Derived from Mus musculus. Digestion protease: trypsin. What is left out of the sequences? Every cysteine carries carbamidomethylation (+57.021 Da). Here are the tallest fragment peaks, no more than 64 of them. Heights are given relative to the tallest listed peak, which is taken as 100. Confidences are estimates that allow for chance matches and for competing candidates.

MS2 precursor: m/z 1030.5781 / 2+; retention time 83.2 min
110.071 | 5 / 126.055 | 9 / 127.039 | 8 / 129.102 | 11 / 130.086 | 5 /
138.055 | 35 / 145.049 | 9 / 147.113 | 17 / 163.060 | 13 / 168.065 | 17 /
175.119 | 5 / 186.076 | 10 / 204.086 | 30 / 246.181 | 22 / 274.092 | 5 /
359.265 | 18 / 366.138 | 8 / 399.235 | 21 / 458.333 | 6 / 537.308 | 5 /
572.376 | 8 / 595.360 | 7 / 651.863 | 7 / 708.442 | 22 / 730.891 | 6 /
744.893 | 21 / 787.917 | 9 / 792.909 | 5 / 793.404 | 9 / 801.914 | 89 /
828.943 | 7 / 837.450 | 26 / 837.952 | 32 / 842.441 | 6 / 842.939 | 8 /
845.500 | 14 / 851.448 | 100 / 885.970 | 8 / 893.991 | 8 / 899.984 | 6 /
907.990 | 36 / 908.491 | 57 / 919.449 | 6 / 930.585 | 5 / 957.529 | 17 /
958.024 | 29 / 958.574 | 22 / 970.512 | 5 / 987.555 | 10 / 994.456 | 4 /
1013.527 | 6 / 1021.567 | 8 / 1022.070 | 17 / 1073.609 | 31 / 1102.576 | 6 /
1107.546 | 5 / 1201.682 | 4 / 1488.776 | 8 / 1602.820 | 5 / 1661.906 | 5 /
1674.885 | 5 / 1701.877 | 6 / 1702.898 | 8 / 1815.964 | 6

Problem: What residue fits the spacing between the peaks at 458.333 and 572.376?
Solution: The gap equals 114.043 and corresponds to asparagine (N), which has a residue mass of 114.043.

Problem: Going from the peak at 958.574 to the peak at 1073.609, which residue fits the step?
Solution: It works out to 115.035, which fits aspartate (D) (residue mass 115.027).

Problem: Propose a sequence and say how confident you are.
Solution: LERPVIHIDQTGENVIVK
How sure: firm, 99%

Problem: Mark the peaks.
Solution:
110.07  imm H
129.10  y1-H2O
130.09  y1-NH3
147.11  y1
246.18  y2
359.27  y3
399.24  b3
458.33  y4
537.31  b9++
572.38  y5
595.36  b5
651.86  b11++
708.44  b6
744.89  b13++
792.91  b14-H2O++
793.40  b14-NH3++
801.91  b14++
842.44  b15-H2O++
842.94  b15-NH3++
845.50  b7
851.45  b15++
907.99  b16++
908.49  b16++ isotope
930.59  a8
957.53  b17++
958.02  b17++ isotope
958.57  b8
970.51  y9-NH3
987.56  y9
1021.57  p-H2O++
1022.07  p-NH3++
1073.61  b9
1102.58  y10
1488.78  b13
1602.82  b14
1661.91  y15
1701.88  b15

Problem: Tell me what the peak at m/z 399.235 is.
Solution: m/z 399.235 is due to b3, that is, the first 3 residues (LER), charge 1+.

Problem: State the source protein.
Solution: Amine oxidase [flavin-containing] B (Maob, Q8BW75), residues 231 to 248.

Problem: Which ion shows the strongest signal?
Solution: The annotation at m/z 851.448 is b15++, which stands for the first 15 residues (LERPVIHIDQTGENV), charge 2+.